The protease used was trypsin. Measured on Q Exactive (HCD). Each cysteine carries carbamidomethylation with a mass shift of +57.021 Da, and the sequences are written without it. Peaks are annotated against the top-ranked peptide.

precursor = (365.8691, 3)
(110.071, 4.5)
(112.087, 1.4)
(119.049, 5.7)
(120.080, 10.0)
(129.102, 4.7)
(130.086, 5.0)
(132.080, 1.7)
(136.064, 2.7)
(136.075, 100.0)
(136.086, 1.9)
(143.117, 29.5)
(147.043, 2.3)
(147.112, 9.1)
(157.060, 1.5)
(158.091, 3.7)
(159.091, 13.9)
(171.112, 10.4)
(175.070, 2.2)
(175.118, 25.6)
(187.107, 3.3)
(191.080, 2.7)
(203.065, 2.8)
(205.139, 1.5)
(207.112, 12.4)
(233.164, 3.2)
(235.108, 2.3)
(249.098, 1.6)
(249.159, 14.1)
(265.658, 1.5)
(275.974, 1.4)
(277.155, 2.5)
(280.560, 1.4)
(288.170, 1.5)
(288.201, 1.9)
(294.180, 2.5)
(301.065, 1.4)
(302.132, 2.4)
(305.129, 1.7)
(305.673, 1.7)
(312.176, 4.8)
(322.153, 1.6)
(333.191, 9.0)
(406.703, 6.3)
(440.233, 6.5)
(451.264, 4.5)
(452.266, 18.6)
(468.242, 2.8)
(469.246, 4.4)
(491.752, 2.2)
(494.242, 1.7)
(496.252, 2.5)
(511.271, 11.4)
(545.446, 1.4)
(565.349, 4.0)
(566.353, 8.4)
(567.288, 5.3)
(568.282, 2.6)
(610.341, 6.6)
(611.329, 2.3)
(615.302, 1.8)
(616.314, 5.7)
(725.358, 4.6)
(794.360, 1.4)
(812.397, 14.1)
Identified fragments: a2 (143.117), y1 (175.118), y7 (812.397), y4 (511.271), b2 (171.112), y5 (610.341), y3 (440.233), y7^2 (406.703), y2 (312.176), y6 (725.358), immonium H (110.071), y1-NH3 (158.091), b5-H2O (468.242), internal SDV (302.132), y9^2 (491.752), y5^2 (305.673), y4-NH3 (494.242), immonium R-NH3 (112.087)
First choice: IGISDVAQHR
ID confidence: 99%
Elemental formula: C46H78N16O15 | Precursor error: +2.0 ppm | Explained intensity: 32% | Cleavages seen: 9 of 9 | Measured neutral mass: 1094.585 Da